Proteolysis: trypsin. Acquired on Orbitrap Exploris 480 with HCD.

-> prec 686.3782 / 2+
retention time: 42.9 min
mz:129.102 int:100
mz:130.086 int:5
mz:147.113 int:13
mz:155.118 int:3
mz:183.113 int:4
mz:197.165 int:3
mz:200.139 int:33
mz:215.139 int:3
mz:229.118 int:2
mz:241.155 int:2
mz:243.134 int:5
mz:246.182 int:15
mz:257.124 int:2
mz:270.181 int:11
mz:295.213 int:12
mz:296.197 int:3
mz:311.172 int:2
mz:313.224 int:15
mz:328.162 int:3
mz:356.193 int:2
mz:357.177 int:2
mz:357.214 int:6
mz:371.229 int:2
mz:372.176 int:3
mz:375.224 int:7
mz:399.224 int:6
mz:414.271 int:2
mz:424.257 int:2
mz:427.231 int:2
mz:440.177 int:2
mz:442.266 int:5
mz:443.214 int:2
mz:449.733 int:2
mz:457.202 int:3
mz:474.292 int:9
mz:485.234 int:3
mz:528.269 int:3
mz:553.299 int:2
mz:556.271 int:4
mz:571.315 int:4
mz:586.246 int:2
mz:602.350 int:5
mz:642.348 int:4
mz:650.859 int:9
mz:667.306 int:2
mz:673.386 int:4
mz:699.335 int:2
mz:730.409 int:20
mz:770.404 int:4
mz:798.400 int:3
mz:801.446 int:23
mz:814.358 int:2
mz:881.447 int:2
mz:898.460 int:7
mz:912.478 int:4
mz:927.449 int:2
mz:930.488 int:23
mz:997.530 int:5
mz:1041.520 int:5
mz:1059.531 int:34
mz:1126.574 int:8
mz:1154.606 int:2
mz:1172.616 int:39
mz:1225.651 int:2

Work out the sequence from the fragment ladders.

The precursor has m/z 686.3782 and charge 2+, which gives a neutral mass of 1370.742 Da.

y fragments, read from the C-terminus, starting with one water and one proton (19.018):
y1 147.113: +128.095 = K
y2 246.182: +99.069 = V
y3 375.224: +129.042 = E
y4 474.292: +99.068 = V
y5 602.350: +128.058 = Q
y6 673.386: +71.036 = A
y7 730.409: +57.023 = G
y8 801.446: +71.037 = A
y9 930.488: +129.042 = E
y10 1059.531: +129.043 = E
y11 1172.616: +113.085 = L/I
Subtract the last y ion from the whole peptide (MH+): 199.13 = a gap that could be A + K

b series, N-terminal residue first, counted from a proton (1.007):
b2 200.139: +199.132 = a gap that could be A + K
b3 313.224: +113.085 = L/I
b4 442.266: +129.042 = E
b6 642.348: +200.082 = a gap that could be A + E
b 770.404: +128.056 = a gap that could be Q, or A + G
b 898.460: +128.056 = Q
b 997.530: +99.070 = V
b 1126.574: +129.044 = E
b 1225.651: +99.077 = V
The whole peptide (MH+ - H2O) lies 128.09 above the last b ion, matching K

From these steps alone: [199.132]LEEAGAQVEVK. Each L may be isoleucine.

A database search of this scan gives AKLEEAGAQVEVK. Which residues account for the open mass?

- AK: calculated 199.132, observed 199.132
Its calculated mass is 1370.741 Da, and the precursor gives 1370.742.

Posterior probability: 99%
Annotated peaks: 129.102 y1-H2O+ | 130.086 y1-NH3+ | 147.113 y1+ | 183.113 b2-NH3+ | 200.139 b2+ | 215.139 internal LE-CO | 229.118 internal VE | 243.134 internal LE | 246.182 y2+ | 257.124 internal GAQ | 295.213 b3-H2O+ | 296.197 b3-NH3+ | 313.224 b3+ | 328.162 internal AGAQ | 356.193 internal GAQV | 357.177 internal QVE | 357.214 y3-H2O+ | 371.229 internal KLE | 372.176 internal LEE | 375.224 y3+ | 414.271 a4+ | 424.257 b4-H2O+ | 442.266 b4+ | 443.214 internal LEEA | 449.733 b9++ | 474.292 y4+ | 553.299 b5-H2O+ | 602.350 y5+ | 642.348 b6+ | 650.859 y12++ | 673.386 y6+ | 730.409 y7+ | 770.404 b8+ | 801.446 y8+ | 898.460 b9+ | 912.478 y9-H2O+ | 930.488 y9+ | 997.530 b10+ | 1041.520 y10-H2O+ | 1059.531 y10+ | 1126.574 b11+ | 1154.606 y11-H2O+ | 1172.616 y11+ | 1225.651 b12+